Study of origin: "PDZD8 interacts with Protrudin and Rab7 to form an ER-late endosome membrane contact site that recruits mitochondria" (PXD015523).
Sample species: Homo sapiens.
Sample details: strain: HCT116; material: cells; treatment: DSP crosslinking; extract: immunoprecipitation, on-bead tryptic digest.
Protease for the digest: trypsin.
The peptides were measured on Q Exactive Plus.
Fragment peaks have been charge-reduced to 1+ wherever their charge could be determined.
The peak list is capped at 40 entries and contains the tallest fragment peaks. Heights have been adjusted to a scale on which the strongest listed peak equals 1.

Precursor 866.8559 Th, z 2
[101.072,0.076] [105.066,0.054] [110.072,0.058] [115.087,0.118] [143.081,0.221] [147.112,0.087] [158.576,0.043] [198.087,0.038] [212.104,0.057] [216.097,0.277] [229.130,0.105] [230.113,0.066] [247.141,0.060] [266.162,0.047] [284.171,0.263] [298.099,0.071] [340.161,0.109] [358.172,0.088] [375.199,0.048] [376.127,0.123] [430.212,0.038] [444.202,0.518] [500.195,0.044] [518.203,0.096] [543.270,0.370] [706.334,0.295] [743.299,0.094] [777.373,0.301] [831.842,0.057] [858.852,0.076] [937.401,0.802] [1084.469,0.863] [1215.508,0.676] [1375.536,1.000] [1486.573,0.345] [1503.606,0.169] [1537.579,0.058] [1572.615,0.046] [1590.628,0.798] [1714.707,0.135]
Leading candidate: AASQC(+57.02)MFC(+57.02)AYVC(+57.02)HK (confidence 0.99)
Modifications: carbamidomethylation on C5, carbamidomethylation on C8 and carbamidomethylation on C12
Intensity explained: 91%
Bonds covered: 12 of 13
Protein match: PDZ domain-containing protein 8 (PDZD8, Q8NEN9)
Protein positions: 865-878
Order not fixed by the main ion series: none
Annotation: Q immonium 101.072, H immonium 110.072, a2 115.087, b2 143.081, y1 147.112, int. SQ-H2O 198.087, b3-H2O 212.104, int. SQ 216.097, b3 230.113, y2-H2O 266.162, y2 284.171, int. C(+57.02)H 298.099, b4-H2O 340.161, b4 358.172, int. SQC(+57.02) 376.127, y3 444.202, b5-H2O 500.195, b5 518.203, y4 543.270, y5 706.334, y6 777.373, y7 937.401, y8 1084.469, y9 1215.508, y10 1375.536, y11-NH3 1486.573, y11 1503.606, y12-H2O 1572.615, y12 1590.628